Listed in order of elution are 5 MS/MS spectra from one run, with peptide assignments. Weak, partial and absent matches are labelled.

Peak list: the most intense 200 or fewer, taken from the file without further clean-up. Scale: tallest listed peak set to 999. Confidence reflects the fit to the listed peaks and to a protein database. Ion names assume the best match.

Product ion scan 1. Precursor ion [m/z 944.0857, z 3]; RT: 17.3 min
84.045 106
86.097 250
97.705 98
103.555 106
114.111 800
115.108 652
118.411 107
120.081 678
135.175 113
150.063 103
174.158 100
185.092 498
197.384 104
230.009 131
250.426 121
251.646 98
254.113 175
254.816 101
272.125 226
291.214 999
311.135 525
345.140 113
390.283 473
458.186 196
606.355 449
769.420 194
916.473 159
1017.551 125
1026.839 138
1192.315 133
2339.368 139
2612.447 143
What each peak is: y1 +K[+144.1021] = 291.214; y2 +V = 390.283; y4 +SE = 606.355; y5 +Y = 769.420; y6 +F = 916.473; y7 +T = 1017.551; b2 +[+42.0106]-AA = 185.092; b3 +S = 272.125; b5 +GE = 458.186; b3-H2O = 254.113; b4-H2O = 311.135; internal ASGE = 345.140; immonium E-H2O = 84.045; immonium F = 120.081; reporter = 114.111; reporter = 115.108
Possible identities:
1. [+42.0106]-AASGESGTSGGGGSTEEAFMTFYSEVK[+144.1021] - very likely, 90%
PTMs: acetylation on the N-terminus and an iTRAQ 4-plex tag on K27
Cleavages seen: 9 of 26
Order not fixed by the main ion series: A1-A2, G4-E5, S6-M20, S24-E25

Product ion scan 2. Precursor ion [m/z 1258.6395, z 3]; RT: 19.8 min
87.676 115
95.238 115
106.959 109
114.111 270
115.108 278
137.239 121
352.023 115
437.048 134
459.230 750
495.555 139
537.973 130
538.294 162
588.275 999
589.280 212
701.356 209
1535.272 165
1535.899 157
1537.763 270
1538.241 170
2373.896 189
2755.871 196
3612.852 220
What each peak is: y4 = 538.294; b3 +[+144.1021]-AQD = 459.230; b4 +E = 588.275; b5 +I = 701.356; reporter = 114.111; reporter = 115.108; b4 iso1 = 589.280
Possible identities:
1. [+144.1021]-AQDEIPALSVSRPQTGLSFLGPEPEDLEDLYSR - toss-up, 60%
2. another sequence or form - toss-up, 40%

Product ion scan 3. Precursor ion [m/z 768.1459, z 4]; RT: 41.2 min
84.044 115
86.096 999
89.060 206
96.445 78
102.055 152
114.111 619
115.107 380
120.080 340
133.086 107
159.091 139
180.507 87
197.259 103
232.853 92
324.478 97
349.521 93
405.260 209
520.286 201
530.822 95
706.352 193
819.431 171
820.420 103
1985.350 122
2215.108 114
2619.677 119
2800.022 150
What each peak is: y2 +NK[+144.1021] = 405.260; b3 +[+144.1021]-DLF = 520.286; b5 +EG = 706.352; b6 +L = 819.431; immonium E-H2O = 84.044; immonium L/I = 86.096; immonium E = 102.055; immonium F = 120.080; immonium W = 159.091; reporter = 114.111; reporter = 115.107
Possible identities:
1. [+144.1021]-DLFEGLLVSDLDGHPAPGVAESWDNK[+144.1021] - toss-up, 60%
2. another sequence or form - toss-up, 40%

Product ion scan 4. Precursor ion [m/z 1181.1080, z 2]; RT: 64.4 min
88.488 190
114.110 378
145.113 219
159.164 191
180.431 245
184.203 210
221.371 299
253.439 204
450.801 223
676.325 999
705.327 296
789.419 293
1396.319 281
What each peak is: y6 = 705.327; b5 = 676.325; b6 +L = 789.419; reporter = 114.110
Possible identities:
1. [+144.1021]-VTSEDLILIGNELDLAC[+57.0215]GER - toss-up, 60%
2. another sequence or form - toss-up, 40%

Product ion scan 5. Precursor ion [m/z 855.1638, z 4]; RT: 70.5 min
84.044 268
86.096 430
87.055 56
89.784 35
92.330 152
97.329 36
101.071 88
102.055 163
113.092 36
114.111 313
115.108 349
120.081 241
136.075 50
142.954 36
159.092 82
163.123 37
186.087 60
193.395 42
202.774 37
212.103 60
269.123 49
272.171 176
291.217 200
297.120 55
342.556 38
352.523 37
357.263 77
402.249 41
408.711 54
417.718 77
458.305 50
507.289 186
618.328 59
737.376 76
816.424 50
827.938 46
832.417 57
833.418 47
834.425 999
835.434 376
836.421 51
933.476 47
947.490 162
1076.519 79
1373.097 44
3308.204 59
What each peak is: y1 +K[+144.1021] = 291.217; y3 +SE = 507.289; y5 +TE = 737.376; y6 2+ +P = 417.718; b2 +[+144.1021]-VL = 357.263; b3 +T = 458.305; b4 +C[+57.0215] = 618.328; b6 +TD = 834.425; b7 +L = 947.490; b8 +E = 1076.519; y2-H2O = 402.249; y6-H2O = 816.424; y6-H2O 2+ = 408.711; internal QG = 186.087; internal PN = 212.103; internal GPN = 269.123; immonium E-H2O = 84.044; immonium L/I = 86.096; immonium N = 87.055; immonium Q = 101.071; immonium E = 102.055; immonium F = 120.081; reporter = 114.111; reporter = 115.108; b6 iso1 = 835.434
Possible identities:
1. [+144.1021]-VLTC[+57.0215]TDLEQGPNFFLDFENAQPTESEK[+144.1021] - very likely, 90%
PTMs: an iTRAQ 4-plex tag on the N-terminus, carbamidomethylation on C4 and an iTRAQ 4-plex tag on K27
Cleavages seen: 10 of 26
Order not fixed by the main ion series: V1-L2, T5-D6, Q9-Q21, T23-E24, S25-E26

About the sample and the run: Conditions of this sample: organism: Helicobacter pylori. The protease used was trypsin.